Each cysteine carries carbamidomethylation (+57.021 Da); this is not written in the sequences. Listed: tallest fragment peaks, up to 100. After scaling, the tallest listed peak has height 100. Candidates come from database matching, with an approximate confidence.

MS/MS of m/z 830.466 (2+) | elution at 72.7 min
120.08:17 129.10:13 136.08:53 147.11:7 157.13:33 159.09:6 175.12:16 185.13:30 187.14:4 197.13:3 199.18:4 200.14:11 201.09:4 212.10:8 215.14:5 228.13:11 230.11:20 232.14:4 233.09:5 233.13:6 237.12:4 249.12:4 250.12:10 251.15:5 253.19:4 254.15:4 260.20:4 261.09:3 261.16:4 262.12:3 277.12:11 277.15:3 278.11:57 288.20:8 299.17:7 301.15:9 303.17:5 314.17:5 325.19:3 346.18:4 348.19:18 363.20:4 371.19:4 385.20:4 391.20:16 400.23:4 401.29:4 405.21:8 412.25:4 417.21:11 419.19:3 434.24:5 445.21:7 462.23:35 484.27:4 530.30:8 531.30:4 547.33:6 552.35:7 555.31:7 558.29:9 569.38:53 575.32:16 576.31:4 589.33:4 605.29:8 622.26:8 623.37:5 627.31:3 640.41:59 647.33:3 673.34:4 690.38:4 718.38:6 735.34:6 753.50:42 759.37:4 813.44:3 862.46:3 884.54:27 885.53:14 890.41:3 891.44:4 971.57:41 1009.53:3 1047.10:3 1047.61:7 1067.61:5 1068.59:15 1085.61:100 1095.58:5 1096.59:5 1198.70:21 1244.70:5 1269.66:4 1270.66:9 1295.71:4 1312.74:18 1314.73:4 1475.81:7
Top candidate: AIYNINSMIAPALLR
P(correct): 99%
Alternatives: none in contention
Formula: C75H126N20O20S
Theoretical neutral mass: 1658.9178 Da
Matched intensity: 67%
From protein: Enolase (PSYICH_LOCUS1962, A0A9P0CL10)
Location: 76-90
Precursor neutral mass: 1658.917 Da
Peak annotations: imm(Y) at 136.08, a2 at 157.13, y1 at 175.12, b2 at 185.13, internal-NI-CO at 200.14, internal-NI at 228.13, internal-YN-CO at 250.12, internal-IY at 277.15, internal-YN at 278.11, y2 at 288.20, b3 at 348.19, internal-IYN at 391.20, y3 at 401.29, a4 at 434.24, b4-NH3 at 445.21, b4 at 462.23, a5 at 547.33, y5-NH3 at 552.35, b5-NH3 at 558.29, y5 at 569.38, b5 at 575.32, y6 at 640.41, y7 at 753.50, b7-NH3 at 759.37, y8 at 884.54, b8-NH3 at 890.41, y9 at 971.57, y10-H2O at 1067.61, y10-NH3 at 1068.59, y10 at 1085.61, y11 at 1198.70, y12-NH3 at 1295.71, y12 at 1312.74, y13 at 1475.81

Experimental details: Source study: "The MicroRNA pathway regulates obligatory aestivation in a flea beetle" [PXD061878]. Source species: Psylliodes chrysocephalus. Sample conditions: material: whole body, adult females (pool of 4). Digested with trypsin. Instrument: Q Exactive; fragmentation: HCD.